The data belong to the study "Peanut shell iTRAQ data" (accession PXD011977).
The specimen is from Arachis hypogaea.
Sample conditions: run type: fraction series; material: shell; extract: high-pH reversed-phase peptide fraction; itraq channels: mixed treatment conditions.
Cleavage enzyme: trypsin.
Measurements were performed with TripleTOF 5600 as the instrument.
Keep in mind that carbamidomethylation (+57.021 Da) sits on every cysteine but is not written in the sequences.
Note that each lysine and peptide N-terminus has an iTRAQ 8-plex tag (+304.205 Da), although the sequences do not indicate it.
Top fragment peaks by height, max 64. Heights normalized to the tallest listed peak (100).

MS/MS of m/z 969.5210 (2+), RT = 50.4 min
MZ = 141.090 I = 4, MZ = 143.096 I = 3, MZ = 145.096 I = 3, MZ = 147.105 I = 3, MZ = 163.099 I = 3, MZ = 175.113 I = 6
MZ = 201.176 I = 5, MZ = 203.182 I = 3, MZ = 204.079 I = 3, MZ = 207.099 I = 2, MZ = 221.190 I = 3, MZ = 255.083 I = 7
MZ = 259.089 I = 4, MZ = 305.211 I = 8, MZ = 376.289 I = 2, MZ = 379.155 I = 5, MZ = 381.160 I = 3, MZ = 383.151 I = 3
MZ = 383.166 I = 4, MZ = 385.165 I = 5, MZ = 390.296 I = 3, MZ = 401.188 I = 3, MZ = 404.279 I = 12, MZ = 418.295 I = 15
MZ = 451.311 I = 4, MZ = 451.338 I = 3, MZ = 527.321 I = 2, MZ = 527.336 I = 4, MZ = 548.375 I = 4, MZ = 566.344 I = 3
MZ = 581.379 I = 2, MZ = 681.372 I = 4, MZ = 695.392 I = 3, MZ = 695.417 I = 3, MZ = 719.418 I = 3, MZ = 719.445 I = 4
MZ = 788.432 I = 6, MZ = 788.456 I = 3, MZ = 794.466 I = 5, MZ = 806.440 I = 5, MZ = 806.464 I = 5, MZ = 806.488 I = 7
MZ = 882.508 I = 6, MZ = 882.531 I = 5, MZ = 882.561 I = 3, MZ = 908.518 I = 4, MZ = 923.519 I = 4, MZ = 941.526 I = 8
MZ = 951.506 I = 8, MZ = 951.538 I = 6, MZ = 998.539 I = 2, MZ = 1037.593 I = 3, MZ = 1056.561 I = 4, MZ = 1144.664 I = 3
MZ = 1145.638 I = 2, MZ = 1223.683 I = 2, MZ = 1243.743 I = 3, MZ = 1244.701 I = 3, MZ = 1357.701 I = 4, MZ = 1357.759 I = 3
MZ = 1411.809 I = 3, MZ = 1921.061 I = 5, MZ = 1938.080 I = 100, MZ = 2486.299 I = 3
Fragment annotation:
- 527.336: y5
- 882.508: y8
- 1357.701: y12
- 418.295: b1
- 695.392: b3
- 794.466: b4
- 941.526: b5
- 1056.561: b6
- 923.519: b5-18
- 390.296: a1
- 305.211: tag ion
Best hit: IYNVFDNQLPAALR
Conf.: confident
Chemical formula: C82[13C]7H140N23[15N]O24
Theoretical neutral mass: 1937.0678 Da
Precursor error: -20.8 ppm
Explained intensity: 17%
Bond coverage: 7 of 13
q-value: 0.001
Precursor neutral mass: 1937.027 Da